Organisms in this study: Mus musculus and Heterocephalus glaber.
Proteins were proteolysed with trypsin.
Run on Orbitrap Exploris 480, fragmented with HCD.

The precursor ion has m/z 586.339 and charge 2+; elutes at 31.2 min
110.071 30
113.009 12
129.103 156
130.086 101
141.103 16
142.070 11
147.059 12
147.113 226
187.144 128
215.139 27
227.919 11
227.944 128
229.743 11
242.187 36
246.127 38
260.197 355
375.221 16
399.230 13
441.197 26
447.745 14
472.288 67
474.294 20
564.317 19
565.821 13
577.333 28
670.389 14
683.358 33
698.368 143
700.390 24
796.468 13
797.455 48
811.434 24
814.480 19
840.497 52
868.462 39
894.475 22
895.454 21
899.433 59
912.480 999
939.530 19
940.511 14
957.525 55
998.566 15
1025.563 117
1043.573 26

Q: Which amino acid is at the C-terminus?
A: Lysine, written K.

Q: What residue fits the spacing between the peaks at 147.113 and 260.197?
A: A gap of 113.084 fits leucine or isoleucine (L/I), residue mass 113.084.

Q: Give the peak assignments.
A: {"129.103": "y1-H2O", "130.086": "y1-NH3", "147.113": "y1", "187.144": "a2", "215.139": "b2", "242.187": "y2-H2O", "260.197": "y2", "375.221": "y3", "399.230": "b7^2", "441.197": "internal PEVD", "472.288": "b4", "474.294": "y4", "577.333": "precursor-H2O^2", "683.358": "y6-NH3", "700.390": "y6", "797.455": "b7", "894.475": "b8-H2O", "895.454": "b8-NH3", "912.480": "b8", "939.530": "y8-H2O", "940.511": "y8-NH3", "1025.563": "b9"}

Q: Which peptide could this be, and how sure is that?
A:
1. TLTRPEVDLK (confident, 99%)

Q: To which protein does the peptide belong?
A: Septin-4 isoform X1 (Sept4, A0AAX6S304, Heterocephalus glaber), residues 808 to 817; the same sequence is also encoded elsewhere (other genes: 1).

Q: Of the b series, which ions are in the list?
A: b2, b4, b7, b8 and b9.

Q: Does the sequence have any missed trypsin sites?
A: Zero missed sites.

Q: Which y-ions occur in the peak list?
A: y1, y2, y3, y4 and y6.